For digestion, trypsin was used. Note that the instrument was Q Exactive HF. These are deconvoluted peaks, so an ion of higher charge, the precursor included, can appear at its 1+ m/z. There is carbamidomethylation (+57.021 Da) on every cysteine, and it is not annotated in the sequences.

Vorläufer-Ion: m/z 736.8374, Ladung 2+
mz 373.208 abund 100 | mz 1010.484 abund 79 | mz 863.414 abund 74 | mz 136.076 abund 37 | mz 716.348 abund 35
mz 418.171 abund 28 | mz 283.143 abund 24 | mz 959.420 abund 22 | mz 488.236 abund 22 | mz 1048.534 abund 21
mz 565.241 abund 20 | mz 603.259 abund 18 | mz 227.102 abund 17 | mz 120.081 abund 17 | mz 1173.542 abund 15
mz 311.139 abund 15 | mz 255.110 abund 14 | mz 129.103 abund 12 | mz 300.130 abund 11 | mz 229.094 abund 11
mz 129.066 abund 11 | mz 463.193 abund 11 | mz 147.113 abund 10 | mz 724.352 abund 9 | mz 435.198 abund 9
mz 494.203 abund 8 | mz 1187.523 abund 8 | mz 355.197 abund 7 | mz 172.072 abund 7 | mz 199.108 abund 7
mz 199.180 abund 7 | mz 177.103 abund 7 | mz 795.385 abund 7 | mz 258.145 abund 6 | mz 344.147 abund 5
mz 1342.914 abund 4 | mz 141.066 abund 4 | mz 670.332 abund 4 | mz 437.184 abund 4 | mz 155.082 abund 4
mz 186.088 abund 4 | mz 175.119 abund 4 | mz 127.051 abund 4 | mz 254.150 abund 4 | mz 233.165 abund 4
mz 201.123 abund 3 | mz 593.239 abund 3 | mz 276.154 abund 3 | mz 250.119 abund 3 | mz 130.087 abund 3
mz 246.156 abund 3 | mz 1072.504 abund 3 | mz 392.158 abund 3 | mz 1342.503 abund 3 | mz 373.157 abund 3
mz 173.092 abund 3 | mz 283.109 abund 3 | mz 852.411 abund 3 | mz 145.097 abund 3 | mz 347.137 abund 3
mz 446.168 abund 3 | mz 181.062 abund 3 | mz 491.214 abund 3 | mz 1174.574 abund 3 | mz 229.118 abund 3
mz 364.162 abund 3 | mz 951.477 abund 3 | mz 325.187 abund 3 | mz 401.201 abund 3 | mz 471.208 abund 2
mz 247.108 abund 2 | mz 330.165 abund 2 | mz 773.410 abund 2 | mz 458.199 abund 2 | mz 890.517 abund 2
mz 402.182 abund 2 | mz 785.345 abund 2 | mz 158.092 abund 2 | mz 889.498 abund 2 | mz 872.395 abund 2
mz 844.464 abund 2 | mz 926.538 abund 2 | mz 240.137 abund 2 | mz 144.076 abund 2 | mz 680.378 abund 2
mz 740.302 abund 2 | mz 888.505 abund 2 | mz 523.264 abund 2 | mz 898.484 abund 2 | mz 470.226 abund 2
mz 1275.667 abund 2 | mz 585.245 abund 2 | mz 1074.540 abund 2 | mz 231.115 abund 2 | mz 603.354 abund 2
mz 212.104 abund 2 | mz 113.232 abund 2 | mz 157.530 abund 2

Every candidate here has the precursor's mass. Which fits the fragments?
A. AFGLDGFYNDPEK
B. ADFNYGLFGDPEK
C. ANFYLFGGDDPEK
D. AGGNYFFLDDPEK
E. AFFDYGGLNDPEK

AGGNYFFLDDPEK, listed as D.

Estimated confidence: almost certain
Assigned peaks: 373.208 is y3, 1010.484 is y8, 863.414 is y7, 136.076 is imm Y, 716.348 is y6, 283.143 is internal YF-28, 488.236 is y4, 603.259 is y5, 227.102 is internal PE, 120.081 is imm F, 1173.542 is y9, 311.139 is internal YF, 129.103 is y1-18, 300.130 is b4, 229.094 is internal GGN, 129.066 is b2, 463.193 is b5, 147.113 is y1, 435.198 is a5, 355.197 is y3-18, 172.072 is internal GN, 199.108 is internal PE-28, 258.145 is y2-18, 344.147 is internal LDD, 186.088 is b3, 201.123 is internal LD-28, 593.239 is b6-17, 276.154 is y2, 130.087 is y1-17, 392.158 is internal GGNY, 852.411 is b8-18, 446.168 is b5-17, 491.214 is internal FLDD, 229.118 is internal LD, 471.208 is y4-17, 158.092 is a3, 144.076 is internal GN-28, 740.302 is b7-17, 470.226 is y4-18, 585.245 is y5-18